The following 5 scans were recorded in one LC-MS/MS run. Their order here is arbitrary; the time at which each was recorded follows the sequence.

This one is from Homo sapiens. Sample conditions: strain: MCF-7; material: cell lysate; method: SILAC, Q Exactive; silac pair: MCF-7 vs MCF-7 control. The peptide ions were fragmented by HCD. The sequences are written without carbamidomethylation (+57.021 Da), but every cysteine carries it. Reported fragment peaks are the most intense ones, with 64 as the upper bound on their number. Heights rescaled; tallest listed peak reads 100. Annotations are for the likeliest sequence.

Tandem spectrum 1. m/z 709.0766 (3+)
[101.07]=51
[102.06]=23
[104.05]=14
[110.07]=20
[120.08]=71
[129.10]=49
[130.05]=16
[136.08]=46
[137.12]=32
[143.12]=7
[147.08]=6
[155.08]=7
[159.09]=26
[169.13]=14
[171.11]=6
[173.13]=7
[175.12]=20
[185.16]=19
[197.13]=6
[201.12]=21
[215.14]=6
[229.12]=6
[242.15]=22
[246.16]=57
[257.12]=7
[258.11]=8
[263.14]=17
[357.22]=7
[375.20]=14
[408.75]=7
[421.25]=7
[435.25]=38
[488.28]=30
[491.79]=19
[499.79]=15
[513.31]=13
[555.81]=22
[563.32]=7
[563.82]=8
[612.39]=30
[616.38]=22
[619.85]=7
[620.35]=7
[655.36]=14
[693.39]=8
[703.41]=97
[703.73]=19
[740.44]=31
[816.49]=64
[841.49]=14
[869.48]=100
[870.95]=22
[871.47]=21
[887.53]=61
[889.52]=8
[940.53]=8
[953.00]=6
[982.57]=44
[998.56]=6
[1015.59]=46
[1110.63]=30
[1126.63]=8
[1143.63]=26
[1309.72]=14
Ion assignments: y1 (175.12), y2 (246.16), y3 (375.20), y4 (488.28), y5 (616.38), y6 (703.41), y7 (816.49), y7^2 (408.75), y8 (887.53), y9 (1015.59), y12^2 (693.39), b2 (201.12), b3 (357.22), b5 (513.31), b6 (612.39), b7 (740.44), b8 (869.48), b8^2 (435.25), b9 (982.57), b9^2 (491.79), b10 (1110.63), b10^2 (555.81), b11^2 (619.85), b12 (1309.72), b12^2 (655.36), b17^2 (940.53), y9-17 (998.56), y9-17^2 (499.79), y10-17 (1126.63), y10-18^2 (563.32), y10-17^2 (563.82), y11-17^2 (620.35), a2 (173.13), a8 (841.49), int LQ (242.15), int QQ (257.12), int QE (258.11), immonium Q (101.07), immonium E (102.06)
Proposed sequence: SLRGVVQELQQAISKLEAR, confident
Recorded at 76.3 min

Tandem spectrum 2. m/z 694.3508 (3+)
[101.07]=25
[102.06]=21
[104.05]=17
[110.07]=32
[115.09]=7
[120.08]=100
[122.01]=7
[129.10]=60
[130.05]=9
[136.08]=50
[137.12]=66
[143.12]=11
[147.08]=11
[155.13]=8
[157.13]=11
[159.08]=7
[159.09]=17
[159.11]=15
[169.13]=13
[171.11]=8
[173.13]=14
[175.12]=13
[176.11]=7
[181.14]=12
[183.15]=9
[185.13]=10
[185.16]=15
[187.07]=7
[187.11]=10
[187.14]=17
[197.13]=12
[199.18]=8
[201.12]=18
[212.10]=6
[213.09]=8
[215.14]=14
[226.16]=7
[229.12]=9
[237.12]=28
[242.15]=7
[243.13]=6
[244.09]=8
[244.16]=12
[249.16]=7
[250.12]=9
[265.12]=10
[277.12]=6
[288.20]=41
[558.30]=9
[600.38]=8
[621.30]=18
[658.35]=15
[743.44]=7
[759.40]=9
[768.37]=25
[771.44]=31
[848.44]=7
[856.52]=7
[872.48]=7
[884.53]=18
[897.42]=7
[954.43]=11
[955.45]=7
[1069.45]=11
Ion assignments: y1 (175.12), y2 (288.20), y5 (621.30), y6 (768.37), y7 (897.42), y8 (954.43), y9 (1069.45), b2 (187.11), b6 (658.35), b7 (771.44), b8 (884.53), a2 (159.11), a7 (743.44), a8 (856.52), immonium Q (101.07), immonium E (102.06), immonium M (104.05), immonium F (120.08)
Proposed sequence: SVIRDSLLQDGEFSMDLR, confident
Recorded at 58.4 min

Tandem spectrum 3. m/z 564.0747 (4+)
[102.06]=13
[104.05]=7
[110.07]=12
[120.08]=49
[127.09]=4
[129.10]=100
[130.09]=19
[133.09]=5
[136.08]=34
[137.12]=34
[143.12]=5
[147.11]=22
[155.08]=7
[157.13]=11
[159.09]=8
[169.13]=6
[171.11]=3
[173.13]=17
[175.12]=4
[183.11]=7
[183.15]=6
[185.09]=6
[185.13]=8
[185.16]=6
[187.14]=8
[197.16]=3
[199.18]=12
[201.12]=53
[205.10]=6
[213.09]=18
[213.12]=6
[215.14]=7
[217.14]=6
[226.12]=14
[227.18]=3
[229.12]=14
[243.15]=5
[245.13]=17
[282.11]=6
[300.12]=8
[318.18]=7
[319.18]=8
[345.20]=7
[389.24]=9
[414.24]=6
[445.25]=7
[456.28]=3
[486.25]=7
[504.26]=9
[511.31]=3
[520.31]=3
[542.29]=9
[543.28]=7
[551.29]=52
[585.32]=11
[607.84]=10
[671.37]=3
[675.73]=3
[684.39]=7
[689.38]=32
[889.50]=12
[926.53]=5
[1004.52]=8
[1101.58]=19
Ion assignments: y1 (147.11), y3 (389.24), y4 (504.26), y6 (689.38), y6^2 (345.20), y8 (889.50), y8^2 (445.25), y9 (1004.52), y10 (1101.58), y10^2 (551.29), y11^2 (607.84), y18^3 (675.73), b2 (229.12), b4 (486.25), b5 (585.32), b6 (684.39), b8 (926.53), b9^2 (520.31), y1-18 (129.10), y1-17 (130.09), y6-18 (671.37), y10-18^2 (542.29), b9-18^2 (511.31), a2 (201.12), int PDS-18 (282.11), int PDS (300.12), int IGKD (414.24), int KEVV (456.28), immonium E (102.06)
Proposed sequence: DLKEVVNKLIPDSIGKDIEK, confident
Recorded at 61.8 min

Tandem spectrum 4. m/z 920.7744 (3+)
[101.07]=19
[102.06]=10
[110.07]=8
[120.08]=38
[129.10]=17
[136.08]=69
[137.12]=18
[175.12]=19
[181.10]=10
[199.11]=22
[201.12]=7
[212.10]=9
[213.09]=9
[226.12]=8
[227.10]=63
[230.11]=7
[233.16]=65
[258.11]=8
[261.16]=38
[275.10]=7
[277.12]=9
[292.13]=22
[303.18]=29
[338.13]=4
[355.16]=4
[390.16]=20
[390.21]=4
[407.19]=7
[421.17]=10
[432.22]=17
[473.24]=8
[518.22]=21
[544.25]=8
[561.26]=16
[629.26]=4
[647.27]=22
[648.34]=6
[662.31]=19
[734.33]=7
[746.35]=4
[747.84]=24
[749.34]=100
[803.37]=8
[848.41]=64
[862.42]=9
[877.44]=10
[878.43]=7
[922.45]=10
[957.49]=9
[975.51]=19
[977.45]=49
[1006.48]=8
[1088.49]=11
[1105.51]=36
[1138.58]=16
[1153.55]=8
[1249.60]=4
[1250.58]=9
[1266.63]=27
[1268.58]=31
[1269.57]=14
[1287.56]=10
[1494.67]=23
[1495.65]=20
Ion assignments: y1 (175.12), y2 (303.18), y3 (432.22), y4 (561.26), y5 (662.31), y6 (749.34), y7 (848.41), y8 (977.45), y9 (1105.51), y10 (1268.58), y12 (1494.67), y12^2 (747.84), y20^2 (1250.58), b2 (261.16), b3 (390.21), b6 (734.33), b7 (862.42), b8 (975.51), b9 (1138.58), b10 (1266.63), b16^2 (1006.48), y9-17 (1088.49), y9-18^2 (544.25), b4-18 (473.24), b8-18 (957.49), b10-17 (1249.60), a2 (233.16), int PE-28 (199.11), int TQ-18 (212.10), int QP (226.12), int PE (227.10), int TQ (230.11), int QE (258.11), int FE (277.12), int YQ (292.13), int QPE (355.16), int EYQ (421.17), int YQPE (518.22), int PEYQE (647.27), immonium Q (101.07), immonium E (102.06), immonium F (120.08), immonium Y (136.08)
Proposed sequence: IFETQDKLYQPEYQEVSTEEQR, confident
Recorded at 44.4 min

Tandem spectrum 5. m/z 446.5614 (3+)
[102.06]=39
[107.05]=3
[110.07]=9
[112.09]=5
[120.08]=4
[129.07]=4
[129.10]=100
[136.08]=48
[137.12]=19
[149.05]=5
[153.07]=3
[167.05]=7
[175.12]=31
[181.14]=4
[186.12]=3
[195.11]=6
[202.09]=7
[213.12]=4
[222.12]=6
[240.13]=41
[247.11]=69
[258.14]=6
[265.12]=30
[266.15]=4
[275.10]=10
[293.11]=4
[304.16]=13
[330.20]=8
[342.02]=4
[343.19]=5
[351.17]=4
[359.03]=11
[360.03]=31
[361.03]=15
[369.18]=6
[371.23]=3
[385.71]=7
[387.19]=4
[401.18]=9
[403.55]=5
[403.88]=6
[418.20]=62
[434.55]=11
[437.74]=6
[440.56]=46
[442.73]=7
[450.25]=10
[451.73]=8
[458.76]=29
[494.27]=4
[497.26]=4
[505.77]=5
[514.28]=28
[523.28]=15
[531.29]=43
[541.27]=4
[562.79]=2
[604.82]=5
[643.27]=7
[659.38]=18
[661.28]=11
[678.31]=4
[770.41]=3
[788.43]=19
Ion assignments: y1 (175.12), y2 (304.16), y3 (418.20), y4 (531.29), y4^2 (266.15), y5 (659.38), y5^2 (330.20), y6 (788.43), y7^2 (458.76), y8^2 (523.28), y9^2 (604.82), y9^3 (403.55), b2 (293.11), y3-17 (401.18), y6-18 (770.41), y6-18^2 (385.71), y7-17^2 (450.25), y8-18^2 (514.28), b2-18 (275.10), b5-18 (661.28), b7-18^2 (451.73), a1 (102.06), a2 (265.12), p-18^3 (440.56), int EK-18 (240.13), int EK (258.14), int EKE-18 (369.18), int EKL (371.23), int EKE (387.19), immonium R-17 (112.09), immonium Y (136.08), y9^3+i (403.88)
Proposed sequence: EYEKEKLNER, confident
Recorded at 17.2 min